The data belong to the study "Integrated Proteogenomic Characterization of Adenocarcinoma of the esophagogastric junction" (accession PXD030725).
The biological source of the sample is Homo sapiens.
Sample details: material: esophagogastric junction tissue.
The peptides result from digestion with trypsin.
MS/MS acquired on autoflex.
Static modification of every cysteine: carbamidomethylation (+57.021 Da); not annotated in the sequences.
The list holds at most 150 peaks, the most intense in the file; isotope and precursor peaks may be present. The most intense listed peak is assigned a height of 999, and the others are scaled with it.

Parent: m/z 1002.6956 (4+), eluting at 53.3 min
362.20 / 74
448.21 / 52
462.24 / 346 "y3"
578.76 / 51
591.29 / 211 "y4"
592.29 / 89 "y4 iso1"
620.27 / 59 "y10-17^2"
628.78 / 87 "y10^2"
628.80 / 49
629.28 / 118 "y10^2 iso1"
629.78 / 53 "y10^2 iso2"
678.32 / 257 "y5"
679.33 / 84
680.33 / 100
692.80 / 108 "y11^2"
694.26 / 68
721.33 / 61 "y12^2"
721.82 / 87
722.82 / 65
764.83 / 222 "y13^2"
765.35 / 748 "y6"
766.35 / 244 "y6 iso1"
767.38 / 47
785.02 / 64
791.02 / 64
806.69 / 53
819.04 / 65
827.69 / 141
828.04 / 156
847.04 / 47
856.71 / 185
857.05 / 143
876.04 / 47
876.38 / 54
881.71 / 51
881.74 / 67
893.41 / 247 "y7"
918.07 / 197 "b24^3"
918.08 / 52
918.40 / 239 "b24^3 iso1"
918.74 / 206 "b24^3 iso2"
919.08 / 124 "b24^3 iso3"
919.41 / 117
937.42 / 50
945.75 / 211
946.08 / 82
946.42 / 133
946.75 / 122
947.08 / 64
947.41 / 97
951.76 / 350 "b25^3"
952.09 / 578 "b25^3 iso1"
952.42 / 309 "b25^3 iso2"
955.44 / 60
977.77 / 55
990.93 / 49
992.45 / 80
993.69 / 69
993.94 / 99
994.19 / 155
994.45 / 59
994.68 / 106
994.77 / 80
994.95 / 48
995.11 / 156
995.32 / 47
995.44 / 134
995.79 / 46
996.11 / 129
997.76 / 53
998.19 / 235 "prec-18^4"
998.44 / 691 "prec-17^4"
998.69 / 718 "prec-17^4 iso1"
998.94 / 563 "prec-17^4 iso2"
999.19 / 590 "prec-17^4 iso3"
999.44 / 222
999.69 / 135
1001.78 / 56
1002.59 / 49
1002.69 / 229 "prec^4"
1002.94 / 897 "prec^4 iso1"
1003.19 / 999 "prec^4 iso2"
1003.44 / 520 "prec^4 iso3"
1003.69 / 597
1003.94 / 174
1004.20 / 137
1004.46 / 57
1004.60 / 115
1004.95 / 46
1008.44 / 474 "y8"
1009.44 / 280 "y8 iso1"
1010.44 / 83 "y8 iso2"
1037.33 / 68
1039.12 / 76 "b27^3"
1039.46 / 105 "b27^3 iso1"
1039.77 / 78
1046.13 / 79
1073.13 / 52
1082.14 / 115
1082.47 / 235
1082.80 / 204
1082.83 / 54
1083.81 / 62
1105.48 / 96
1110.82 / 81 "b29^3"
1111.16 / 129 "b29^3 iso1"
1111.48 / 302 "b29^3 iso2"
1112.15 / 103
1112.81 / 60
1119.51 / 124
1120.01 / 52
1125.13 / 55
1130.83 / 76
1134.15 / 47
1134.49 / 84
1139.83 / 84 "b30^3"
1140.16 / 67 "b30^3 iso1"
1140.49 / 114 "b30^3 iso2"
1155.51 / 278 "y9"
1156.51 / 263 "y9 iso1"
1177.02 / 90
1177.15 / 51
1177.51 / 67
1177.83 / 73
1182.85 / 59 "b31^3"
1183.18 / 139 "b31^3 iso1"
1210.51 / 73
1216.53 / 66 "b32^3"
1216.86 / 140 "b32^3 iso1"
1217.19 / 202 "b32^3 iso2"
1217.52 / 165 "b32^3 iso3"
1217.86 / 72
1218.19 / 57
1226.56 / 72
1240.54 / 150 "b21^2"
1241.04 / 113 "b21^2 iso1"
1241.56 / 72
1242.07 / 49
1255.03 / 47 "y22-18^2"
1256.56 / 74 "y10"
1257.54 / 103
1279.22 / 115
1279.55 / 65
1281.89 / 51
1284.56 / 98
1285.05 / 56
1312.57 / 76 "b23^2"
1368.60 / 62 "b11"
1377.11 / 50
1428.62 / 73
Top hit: MTVSHLWFDNHIHTADTTEDQSGQTFDQSSETWR 90%
Modified residues: none; Error: +2.0 ppm; Intensity explained: 62%; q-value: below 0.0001; Protein: Potassium-transporting ATPase alpha chain 1 (ATP4A, P20648); Organism: Homo sapiens; Residues whose order the peaks leave open: M1-H11, I12-Q21, W33-R34